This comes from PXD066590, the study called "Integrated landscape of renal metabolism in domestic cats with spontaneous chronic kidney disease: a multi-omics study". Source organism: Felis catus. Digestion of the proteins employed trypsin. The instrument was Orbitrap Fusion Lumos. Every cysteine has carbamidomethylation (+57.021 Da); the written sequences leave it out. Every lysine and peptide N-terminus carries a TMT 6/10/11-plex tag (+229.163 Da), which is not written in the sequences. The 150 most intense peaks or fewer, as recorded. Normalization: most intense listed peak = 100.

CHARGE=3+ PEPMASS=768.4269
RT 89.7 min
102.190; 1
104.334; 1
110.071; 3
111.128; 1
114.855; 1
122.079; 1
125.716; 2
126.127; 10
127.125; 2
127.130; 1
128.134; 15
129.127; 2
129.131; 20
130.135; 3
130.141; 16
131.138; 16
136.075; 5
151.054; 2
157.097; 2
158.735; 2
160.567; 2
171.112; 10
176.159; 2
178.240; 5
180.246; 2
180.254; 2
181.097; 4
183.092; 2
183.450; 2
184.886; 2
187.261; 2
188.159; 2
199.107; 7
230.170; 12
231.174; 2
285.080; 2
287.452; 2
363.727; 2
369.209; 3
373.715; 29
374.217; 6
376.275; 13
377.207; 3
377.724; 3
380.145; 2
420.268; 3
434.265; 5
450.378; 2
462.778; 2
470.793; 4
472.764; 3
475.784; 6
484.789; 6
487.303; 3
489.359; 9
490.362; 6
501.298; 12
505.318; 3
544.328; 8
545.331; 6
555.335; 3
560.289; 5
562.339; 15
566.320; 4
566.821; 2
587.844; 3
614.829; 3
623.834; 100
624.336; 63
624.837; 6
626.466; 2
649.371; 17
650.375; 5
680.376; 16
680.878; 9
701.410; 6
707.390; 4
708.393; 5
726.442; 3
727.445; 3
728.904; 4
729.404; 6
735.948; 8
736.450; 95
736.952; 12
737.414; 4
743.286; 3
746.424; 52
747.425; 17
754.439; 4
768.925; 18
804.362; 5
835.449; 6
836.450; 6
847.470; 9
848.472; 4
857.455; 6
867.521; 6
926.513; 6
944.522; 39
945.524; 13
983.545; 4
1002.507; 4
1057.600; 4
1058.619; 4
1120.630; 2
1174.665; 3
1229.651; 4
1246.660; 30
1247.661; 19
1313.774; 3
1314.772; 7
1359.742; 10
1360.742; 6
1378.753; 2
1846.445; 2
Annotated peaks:
  126.13 tag reporter
  127.13 tag reporter
  127.13 tag reporter
  128.13 tag reporter
  129.13 tag reporter
  129.13 tag reporter
  130.14 tag reporter
  130.14 tag reporter
  131.14 tag reporter
  136.08 imm. Y
  157.10 internal-GV
  171.11 internal-PT-CO
  181.10 internal-PT-H2O
  199.11 internal-PT
  230.17 tag ion
  231.17 tag ion 13C
  369.21 b5-NH3++
  373.72 y5++
  374.22 y5++ 13C
  376.28 y1
  377.72 b5++
  380.15 internal-TYD
  434.27 b6++
  472.76 y7++
  475.78 b7-H2O++
  484.79 b7++
  487.30 y2-H2O
  501.30 b2
  505.32 y2
  544.33 y3-H2O
  545.33 y3-H2O 13C
  562.34 y3
  566.32 b8++
  566.82 b8++ 13C
  614.83 b9-H2O++
  623.83 b9++
  624.34 b9++ 13C
  624.84 b9++ 13C2
  649.37 y4
  650.38 y4 13C
  680.38 b10++
  680.88 b10++ 13C
  726.44 a5
  728.90 b11++
  729.40 b11++ 13C
  737.41 b5-NH3
  746.42 y5
  747.43 y5 13C
  754.44 b5
  847.47 y6
  848.47 y6 13C
  867.52 b6
  926.51 y7-H2O
  944.52 y7
  945.52 y7 13C
  1057.60 y8
  1246.66 b9
  1247.66 b9 13C
  1359.74 b10
  1360.74 b10 13C
Assignment: RDPGVITYDLPTPSGEK (high)
PTMs: only the fixed ones
Chemical formula: C97[13C]8H169N23[15N]2O32
Theoretical neutral mass: 2302.2575 Da
Precursor mass error: +0.6 ppm
Protein: Valine--tRNA ligase (VARS1, A0ABI7Y7N7)
Protein positions: 274-290
Species: Felis catus
Measured neutral mass: 2302.259 Da
Order taken from the database: R1-D2, P3-V5